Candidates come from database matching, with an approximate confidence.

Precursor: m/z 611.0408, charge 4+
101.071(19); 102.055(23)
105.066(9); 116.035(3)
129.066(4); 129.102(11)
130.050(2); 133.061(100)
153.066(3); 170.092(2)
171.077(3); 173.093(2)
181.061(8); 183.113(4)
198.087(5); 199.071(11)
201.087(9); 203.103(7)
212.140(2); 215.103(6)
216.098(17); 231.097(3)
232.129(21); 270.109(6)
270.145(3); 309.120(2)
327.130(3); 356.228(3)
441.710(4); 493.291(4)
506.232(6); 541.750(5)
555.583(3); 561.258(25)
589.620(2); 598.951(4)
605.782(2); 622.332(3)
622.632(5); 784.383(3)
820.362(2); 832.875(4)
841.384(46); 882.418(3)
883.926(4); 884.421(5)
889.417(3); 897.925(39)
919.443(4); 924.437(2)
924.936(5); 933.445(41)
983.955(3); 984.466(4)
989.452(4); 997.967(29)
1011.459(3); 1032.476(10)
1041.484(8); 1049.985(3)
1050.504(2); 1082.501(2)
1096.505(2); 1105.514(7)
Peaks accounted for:
133.061  y1
232.129  y2
356.228  b3
493.291  b4
622.332  b5
882.418  b7
441.710  b7^2+
1011.459  b8
506.232  b8^2+
1082.501  b9
541.750  b9^2+
605.782  b10^2+
841.384  b14^2+
561.258  b14^3+
897.925  b15^2+
598.951  b15^3+
933.445  b16^2+
622.632  b16^3+
997.967  b17^2+
1041.484  b18^2+
1105.514  b19^2+
116.035  y1-NH3
215.103  y2-NH3
832.875  b14-NH3^2+
889.417  b15-NH3^2+
924.437  b16-H2O^2+
924.936  b16-NH3^2+
989.452  b17-NH3^2+
1032.476  b18-H2O^2+
1096.505  b19-H2O^2+
173.093  internal-EA-CO
198.087  internal-SQ-H2O
201.087  internal-EA
216.098  internal-SQ
101.071  immonium Q
102.055  immonium E
Proposed peptide: KVQHEMEEAQERADIAESQVN
Confidence in the match: 0.99
Mods: none; Monoisotopic mass: 2440.1289 Da; Share of listed intensity explained: 80%; Bonds covered: 14 of 20; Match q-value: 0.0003; Neutral mass: 2440.134 Da

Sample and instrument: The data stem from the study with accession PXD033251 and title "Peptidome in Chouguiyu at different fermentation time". The sample under study is from Siniperca chuatsi. Recorded for this sample: material: fermented fish (Chouguiyu); treatment: spontaneous fermentation; time: 8 days fermentation; extract: peptide extract (0.01 M HCl, ethanol deproteinised). The analysis was done without digesting the sample with a protease. The measurements used Q Exactive HF as the mass spectrometer and HCD for fragmentation.